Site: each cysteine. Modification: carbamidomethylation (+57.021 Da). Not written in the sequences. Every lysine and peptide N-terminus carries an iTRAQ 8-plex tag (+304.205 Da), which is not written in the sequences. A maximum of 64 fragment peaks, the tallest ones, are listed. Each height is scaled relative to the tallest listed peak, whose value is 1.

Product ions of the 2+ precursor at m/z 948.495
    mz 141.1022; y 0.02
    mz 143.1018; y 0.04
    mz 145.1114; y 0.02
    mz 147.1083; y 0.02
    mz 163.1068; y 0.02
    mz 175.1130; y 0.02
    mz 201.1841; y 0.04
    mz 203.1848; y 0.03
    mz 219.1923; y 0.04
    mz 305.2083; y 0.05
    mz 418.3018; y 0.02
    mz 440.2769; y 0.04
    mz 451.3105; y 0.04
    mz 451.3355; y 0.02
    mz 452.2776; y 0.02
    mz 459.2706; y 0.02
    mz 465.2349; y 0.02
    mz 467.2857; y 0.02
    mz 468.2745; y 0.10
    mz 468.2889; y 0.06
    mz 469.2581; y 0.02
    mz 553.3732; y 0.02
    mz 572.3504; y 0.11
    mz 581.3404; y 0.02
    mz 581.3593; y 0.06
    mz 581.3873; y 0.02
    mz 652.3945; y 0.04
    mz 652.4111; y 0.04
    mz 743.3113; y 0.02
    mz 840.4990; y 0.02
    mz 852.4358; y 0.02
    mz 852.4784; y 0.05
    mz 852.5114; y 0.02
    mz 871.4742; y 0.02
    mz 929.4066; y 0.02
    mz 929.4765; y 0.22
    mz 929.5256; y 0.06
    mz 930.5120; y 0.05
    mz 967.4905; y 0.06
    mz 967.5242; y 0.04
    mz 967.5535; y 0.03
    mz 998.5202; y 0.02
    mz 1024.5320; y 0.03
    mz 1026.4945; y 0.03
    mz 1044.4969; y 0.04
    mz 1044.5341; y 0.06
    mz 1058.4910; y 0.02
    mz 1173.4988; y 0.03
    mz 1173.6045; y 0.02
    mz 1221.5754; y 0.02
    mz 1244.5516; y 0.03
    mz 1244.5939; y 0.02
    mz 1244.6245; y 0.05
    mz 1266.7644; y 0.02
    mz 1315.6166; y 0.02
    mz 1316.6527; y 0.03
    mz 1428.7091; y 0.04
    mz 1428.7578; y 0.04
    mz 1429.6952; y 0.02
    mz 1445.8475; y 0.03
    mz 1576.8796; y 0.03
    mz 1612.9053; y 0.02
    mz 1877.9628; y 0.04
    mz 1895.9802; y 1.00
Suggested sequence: YLAAEN(deam)GGGADLVANR, probability 99%
Modifications: deamidation on N6
Formula: C74[13C]7H130N23[15N]O28
Calculated monoisotopic mass: 1894.9692 Da
Explained intensity: 59%
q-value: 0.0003
Precursor neutral mass: 1894.975 Da
Ions assigned: 459.27 = y_4; 572.35 = y_5; 929.48 = y_10; 465.23 = y_10++; 1044.50 = y_11; 1244.59 = y_13; 1315.62 = y_14; 1428.71 = y_15; 468.27 = b_1; 581.36 = b_2; 652.39 = b_3; 852.48 = b_5; 967.49 = b_6; 1024.53 = b_7; 1026.49 = y_11-H2O; 440.28 = a_1; 553.37 = a_2; 1895.98 = precursor

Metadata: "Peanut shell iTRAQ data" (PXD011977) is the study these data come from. The sample was obtained from Arachis hypogaea. Sample details: run type: fraction series; material: shell; extract: high-pH reversed-phase peptide fraction; itraq channels: mixed treatment conditions. enzyme=trypsin. Acquired on TripleTOF 5600.